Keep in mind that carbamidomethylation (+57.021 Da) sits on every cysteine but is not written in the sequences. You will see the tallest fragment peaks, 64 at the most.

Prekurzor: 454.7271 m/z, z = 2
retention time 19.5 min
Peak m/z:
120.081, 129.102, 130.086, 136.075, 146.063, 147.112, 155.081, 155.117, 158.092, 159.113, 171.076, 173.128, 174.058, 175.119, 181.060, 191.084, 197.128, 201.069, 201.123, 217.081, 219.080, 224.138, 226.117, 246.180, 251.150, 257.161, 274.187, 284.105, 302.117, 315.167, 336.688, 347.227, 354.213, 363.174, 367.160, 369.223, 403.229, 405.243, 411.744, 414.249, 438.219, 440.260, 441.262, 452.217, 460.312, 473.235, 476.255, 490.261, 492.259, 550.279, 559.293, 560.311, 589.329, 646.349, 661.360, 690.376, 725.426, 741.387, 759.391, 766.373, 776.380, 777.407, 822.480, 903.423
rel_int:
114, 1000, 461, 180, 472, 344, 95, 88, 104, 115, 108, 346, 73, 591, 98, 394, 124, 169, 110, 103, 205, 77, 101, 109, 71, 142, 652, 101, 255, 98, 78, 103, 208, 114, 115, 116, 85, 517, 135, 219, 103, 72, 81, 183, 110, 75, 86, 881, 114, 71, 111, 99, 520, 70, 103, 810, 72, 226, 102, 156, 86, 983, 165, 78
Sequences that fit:
* MSTVSEVR [99%]
Modified residues: none; Theoretical neutral mass: 907.4433 Da; Share of listed intensity explained: 47%; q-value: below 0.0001; Taxon: Mus musculus
Matched peaks: y1-NH3 at 158.092 | int(TV-CO) at 173.128 | y1 at 175.119 | a2 at 191.084 | b2-H2O at 201.069 | int(TV) at 201.123 | int(SE) at 217.081 | b2 at 219.080 | y2-NH3 at 257.161 | y2 at 274.187 | b3-H2O at 302.117 | y6-H2O^2 at 336.688 | y3 at 403.229 | y4-NH3 at 473.235 | y4 at 490.261 | y5 at 589.329 | y6 at 690.376 | y7-H2O at 759.391 | y7 at 777.407

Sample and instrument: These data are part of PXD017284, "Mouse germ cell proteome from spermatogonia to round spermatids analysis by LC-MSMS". Organism of origin: Mus musculus. Proteins were subjected to digestion with trypsin. Instrument: Q Exactive HF; fragmentation: HCD.